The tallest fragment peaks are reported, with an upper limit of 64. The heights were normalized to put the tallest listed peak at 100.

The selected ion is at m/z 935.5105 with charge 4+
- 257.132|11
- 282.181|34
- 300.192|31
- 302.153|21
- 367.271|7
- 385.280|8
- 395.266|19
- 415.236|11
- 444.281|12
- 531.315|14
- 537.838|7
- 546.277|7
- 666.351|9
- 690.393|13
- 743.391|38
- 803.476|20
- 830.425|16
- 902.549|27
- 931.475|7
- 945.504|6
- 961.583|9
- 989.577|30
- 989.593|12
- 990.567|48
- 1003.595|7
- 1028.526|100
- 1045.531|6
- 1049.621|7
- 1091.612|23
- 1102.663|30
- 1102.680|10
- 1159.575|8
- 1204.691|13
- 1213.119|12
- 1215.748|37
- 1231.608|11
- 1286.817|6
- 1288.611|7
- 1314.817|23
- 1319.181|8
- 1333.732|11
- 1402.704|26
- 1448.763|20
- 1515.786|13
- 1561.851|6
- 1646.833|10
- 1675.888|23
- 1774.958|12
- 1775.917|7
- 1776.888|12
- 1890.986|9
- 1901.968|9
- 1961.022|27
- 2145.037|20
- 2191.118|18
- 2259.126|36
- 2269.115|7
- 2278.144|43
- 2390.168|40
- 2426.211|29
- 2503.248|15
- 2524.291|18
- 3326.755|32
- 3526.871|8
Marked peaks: y5 666.35; y8 990.57; y9 1091.61; y10 1204.69; y11 1333.73; y12 1448.76; y13 1561.85; y14 1675.89; y15 1774.96; y16^2 945.50; y17 1961.02; y18^2 1045.53; y19 2191.12; y20 2278.14; y21^2 1213.12; y22 2524.29; y23^2 1319.18; y29 3326.76; y31 3526.87; b3 300.19; b9 989.58; b10 1102.66; b11 1215.75; b12 1314.82; b3-18 282.18; b4-18 395.27; a9 961.58; a12 1286.82; internal PVKDHI 690.39
Suggested sequence: LVSIPVKDHILVFSTEADVNLDELTPKVQEYVK, 0.99
Modified residues: none
Share of listed intensity explained: 49%
Protein: Uncharacterized protein (NVIE_025170, A0A060HTJ9)
Position in protein: 83-115
Species: Nitrososphaera viennensis
Observed mass: 3738.013 Da
Order taken from the database: L1-V2, P5-H9, P26-V28, Q29-K33

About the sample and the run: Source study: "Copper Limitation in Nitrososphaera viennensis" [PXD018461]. Material from Nitrososphaera viennensis EN76 was analysed. Recorded for this sample: strain: EN76; material: cells; treatment: copper limitation (TETA chelator); time: 13 days; extract: TRIzol protein extract. Digestion: trypsin. Instrument for these spectra: Q Exactive Plus. Note that fragments of known charge are reported as if singly charged.